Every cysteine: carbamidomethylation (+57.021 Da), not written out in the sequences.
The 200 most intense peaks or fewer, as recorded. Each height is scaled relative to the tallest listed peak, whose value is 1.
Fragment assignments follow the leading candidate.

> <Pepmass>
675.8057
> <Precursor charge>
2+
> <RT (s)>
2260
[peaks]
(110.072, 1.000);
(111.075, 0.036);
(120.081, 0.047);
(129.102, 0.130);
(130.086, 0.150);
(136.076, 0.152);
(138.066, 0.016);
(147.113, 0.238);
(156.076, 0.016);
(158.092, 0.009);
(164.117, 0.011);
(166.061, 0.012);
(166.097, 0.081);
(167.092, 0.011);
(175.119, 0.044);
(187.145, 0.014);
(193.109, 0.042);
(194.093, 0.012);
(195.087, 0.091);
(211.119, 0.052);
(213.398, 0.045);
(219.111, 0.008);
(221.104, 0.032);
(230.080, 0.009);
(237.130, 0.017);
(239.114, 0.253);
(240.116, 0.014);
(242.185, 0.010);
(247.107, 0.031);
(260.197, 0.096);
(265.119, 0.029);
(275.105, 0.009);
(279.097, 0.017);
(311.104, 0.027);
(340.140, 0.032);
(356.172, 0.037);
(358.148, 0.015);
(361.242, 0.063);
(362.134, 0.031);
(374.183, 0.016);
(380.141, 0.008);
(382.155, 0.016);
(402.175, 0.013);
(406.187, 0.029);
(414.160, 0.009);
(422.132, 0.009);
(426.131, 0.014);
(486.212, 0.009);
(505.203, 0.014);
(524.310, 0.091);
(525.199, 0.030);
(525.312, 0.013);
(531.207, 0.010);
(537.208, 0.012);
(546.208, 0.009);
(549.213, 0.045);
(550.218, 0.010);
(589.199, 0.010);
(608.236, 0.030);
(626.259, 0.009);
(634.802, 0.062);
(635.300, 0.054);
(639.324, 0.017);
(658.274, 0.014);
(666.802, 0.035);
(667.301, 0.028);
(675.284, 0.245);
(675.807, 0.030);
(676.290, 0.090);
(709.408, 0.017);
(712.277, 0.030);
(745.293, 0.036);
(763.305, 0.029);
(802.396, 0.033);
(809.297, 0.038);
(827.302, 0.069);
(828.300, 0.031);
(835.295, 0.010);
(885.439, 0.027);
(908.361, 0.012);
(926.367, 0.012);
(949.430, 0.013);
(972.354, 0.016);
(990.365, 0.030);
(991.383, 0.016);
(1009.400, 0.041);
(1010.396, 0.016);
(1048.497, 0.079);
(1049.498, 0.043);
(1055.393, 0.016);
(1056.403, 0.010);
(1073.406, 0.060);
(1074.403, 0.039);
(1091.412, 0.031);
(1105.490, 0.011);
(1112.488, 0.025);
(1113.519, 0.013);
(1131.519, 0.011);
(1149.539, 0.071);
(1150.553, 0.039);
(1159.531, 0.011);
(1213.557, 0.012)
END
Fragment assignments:
* 110.072 = Imm-H
* 111.075 = Imm-H 13C
* 129.102 = y1-H2O+
* 130.086 = y1-NH3+
* 136.076 = Imm-Y
* 147.113 = y1+
* 211.119 = a2+
* 221.104 = b2-H2O+
* 239.114 = b2+
* 240.116 = b2+ 13C
* 242.185 = y2-H2O+
* 247.107 = int TY-H2O
* 260.197 = y2+
* 265.119 = int TY
* 279.097 = int YD
* 311.104 = int YM[Oxidation]
* 361.242 = y3+
* 374.183 = a3+
* 402.175 = b3+
* 414.160 = b6++
* 426.131 = int M[Oxidation]YD
* 524.310 = y4+
* 525.312 = y4+ 13C
* 531.207 = b4-H2O+
* 537.208 = b8-H2O++
* 546.208 = b8++
* 549.213 = b4+
* 550.218 = b4+ 13C
* 589.199 = int YM[Oxidation]YD
* 639.324 = y5+
* 666.802 = prec-H2O++
* 667.301 = prec-H2O++ 13C
* 675.807 = prec++
* 712.277 = b5+
* 763.305 = b6-CH4SO+
* 802.396 = y6+
* 809.297 = b6-H2O+
* 827.302 = b6+
* 828.300 = b6+ 13C
* 885.439 = y7-CH4SO+
* 926.367 = b7-CH4SO+
* 949.430 = y7+
* 972.354 = b7-H2O+
* 990.365 = b7+
* 1048.497 = y8-CH4SO+
* 1049.498 = y8-CH4SO+ 13C
* 1073.406 = b8-H2O+
* 1074.403 = b8-H2O+ 13C
* 1091.412 = b8+
* 1112.488 = y8+
* 1149.539 = y9-CH4SO+
* 1150.553 = y9-CH4SO+ 13C
* 1213.557 = y9+
Match: HTYM[Oxidation]YDYTIK
Assignment confidence: secure
Modified residues: oxidation on M4
Formula: C62H87N13O19S
Calculated mass: 1349.5962 Da
Mass error: +0.5 ppm
Share of listed intensity explained: 70%
Cleavages seen: 9 of 9
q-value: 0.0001
Neutral mass: 1349.597 Da

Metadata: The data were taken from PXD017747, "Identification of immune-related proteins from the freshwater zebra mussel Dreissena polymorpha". In terms of species, the sample is from Dreissena polymorpha. The protease here was trypsin. Mass spectrometer used: Q Exactive HF.